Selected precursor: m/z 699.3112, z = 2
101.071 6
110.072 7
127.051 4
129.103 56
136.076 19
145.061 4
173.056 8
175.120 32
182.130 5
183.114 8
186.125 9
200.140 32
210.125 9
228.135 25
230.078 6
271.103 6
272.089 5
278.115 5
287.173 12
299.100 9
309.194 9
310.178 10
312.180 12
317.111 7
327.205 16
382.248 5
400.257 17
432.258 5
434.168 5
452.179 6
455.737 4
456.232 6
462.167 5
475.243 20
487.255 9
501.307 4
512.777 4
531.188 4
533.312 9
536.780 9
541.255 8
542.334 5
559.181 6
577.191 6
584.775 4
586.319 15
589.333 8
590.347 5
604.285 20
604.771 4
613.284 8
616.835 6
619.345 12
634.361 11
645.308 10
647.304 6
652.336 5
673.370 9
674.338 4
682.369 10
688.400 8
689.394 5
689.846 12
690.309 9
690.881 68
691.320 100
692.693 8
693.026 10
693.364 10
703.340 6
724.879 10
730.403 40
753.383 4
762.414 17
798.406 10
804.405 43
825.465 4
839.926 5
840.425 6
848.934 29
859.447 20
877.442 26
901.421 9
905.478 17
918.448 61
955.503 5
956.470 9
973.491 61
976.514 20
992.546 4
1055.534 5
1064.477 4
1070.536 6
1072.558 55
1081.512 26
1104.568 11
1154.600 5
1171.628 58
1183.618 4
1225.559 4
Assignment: GDGSYNLSEYHR [high, 99%]
Modifications: none
Chemical formula: C59H84N18O22
Calculated mass: 1396.6008 Da
Precursor mass error: +5.1 ppm
Cleavages seen: 10 of 11
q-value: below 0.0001
Source protein: Lipoprotein, putative (DVU_3128, Q726I0)
Organism: Nitratidesulfovibrio vulgaris
Observed mass: 1396.608 Da
Order not shown by the fragments: G1-D2
Labelled peaks:
- imm(H), 110.072
- imm(Y), 136.076
- a(2), 145.061
- b(2), 173.056
- y(1), 175.120
- b(3), 230.078
- b(4)-H2O, 299.100
- y(2), 312.180
- b(4), 317.111
- b(5)-H2O, 462.167
- y(3), 475.243
- y(8)++, 541.255
- b(6)-NH3, 577.191
- y(9)++, 584.775
- y(4), 604.285
- y(10)-NH3++, 604.771
- y(10)++, 613.284
- precursor-H2O++, 690.309
- y(5), 691.320
- y(6), 804.405
- y(7)-NH3, 901.421
- y(7), 918.448
- y(8)-NH3, 1064.477
- y(8), 1081.512
- y(10), 1225.559
Apparently also in the isolation window: TGKITFTDKQVDQTTGTVR (3+), giving b(3) 287.173, b(4) 400.257, y(4) 432.258, b(5) 501.307, y(7) 762.414, y(8) 877.442, y(9) 976.514, b(9) 992.546, y(10) 1104.568

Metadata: Organisms in this study: Nitratidesulfovibrio vulgaris str. Hildenborough and Methanococcus maripaludis S2. Protease: trypsin. Run on Orbitrap Exploris 480, fragmented with HCD.